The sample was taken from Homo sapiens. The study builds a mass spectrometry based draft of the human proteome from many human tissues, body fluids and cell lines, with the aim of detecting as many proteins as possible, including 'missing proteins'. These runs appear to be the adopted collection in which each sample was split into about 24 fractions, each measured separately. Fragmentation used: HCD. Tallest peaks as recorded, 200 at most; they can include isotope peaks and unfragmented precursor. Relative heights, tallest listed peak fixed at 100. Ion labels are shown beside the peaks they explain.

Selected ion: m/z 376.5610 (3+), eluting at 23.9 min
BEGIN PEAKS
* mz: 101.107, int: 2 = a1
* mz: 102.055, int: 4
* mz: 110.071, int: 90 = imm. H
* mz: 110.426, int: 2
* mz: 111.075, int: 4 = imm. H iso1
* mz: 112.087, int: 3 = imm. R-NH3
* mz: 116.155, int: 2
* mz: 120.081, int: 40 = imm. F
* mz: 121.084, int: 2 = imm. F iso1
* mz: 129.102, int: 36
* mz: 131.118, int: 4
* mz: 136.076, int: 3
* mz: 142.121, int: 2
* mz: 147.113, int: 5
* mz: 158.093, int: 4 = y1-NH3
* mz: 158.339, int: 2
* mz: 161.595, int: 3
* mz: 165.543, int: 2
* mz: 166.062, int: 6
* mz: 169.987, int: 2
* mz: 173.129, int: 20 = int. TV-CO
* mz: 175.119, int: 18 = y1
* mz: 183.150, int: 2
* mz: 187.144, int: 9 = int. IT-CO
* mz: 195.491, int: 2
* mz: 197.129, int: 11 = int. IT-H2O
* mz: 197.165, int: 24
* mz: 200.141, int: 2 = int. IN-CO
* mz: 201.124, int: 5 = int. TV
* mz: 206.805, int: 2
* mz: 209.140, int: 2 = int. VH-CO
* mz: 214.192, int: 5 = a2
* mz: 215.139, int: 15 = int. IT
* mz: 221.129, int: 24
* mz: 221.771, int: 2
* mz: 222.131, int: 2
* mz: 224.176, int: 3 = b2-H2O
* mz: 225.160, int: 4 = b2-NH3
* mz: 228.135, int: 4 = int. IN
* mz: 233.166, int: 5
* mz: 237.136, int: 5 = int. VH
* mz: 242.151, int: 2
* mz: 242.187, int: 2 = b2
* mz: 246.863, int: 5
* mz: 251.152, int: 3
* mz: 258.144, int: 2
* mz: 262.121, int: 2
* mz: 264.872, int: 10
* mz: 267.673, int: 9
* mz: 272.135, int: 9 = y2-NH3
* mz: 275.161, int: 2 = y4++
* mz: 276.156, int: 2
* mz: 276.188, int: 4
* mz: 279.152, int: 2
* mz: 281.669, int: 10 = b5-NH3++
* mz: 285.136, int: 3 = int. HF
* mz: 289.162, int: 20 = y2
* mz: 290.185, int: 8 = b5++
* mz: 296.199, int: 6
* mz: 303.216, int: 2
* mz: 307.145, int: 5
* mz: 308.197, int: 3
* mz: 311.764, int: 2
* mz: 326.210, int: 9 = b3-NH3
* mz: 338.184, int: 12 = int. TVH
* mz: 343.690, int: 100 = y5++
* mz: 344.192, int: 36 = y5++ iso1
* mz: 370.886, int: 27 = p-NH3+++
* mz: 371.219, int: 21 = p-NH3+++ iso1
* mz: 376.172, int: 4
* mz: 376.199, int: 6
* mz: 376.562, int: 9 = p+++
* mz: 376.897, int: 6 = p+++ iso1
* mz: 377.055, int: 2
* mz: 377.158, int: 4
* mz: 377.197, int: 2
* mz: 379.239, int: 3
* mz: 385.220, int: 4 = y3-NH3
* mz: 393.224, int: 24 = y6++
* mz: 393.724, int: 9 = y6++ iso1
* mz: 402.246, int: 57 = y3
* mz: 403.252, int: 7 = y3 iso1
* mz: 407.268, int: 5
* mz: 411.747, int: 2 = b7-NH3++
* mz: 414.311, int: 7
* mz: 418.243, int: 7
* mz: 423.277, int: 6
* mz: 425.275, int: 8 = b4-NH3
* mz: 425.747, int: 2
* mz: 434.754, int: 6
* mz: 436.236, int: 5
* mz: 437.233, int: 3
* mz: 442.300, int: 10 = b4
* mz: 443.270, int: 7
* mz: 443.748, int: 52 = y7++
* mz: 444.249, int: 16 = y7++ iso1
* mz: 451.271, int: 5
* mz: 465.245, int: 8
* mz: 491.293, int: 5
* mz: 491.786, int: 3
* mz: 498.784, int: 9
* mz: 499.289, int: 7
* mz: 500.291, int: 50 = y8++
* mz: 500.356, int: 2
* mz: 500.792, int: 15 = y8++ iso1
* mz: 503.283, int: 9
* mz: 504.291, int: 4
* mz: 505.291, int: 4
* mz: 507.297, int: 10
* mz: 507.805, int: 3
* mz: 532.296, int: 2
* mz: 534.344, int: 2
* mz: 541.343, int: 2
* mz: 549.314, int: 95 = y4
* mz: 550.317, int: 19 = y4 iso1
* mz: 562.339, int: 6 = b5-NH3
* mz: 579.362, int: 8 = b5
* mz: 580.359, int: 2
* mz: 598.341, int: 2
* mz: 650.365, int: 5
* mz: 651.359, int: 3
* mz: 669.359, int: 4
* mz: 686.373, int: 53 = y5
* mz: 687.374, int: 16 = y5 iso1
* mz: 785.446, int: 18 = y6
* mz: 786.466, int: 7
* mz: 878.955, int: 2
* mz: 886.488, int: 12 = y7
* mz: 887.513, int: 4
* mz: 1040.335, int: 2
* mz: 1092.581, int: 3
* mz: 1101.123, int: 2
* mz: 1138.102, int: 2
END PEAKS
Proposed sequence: KITVHFINR - 99%
Mods: none; Formula: C52H86N16O12; Calculated monoisotopic mass: 1126.6611 Da; Protein's organism: Homo sapiens; Measured neutral mass: 1126.661 Da; Order not fixed by the main ion series: none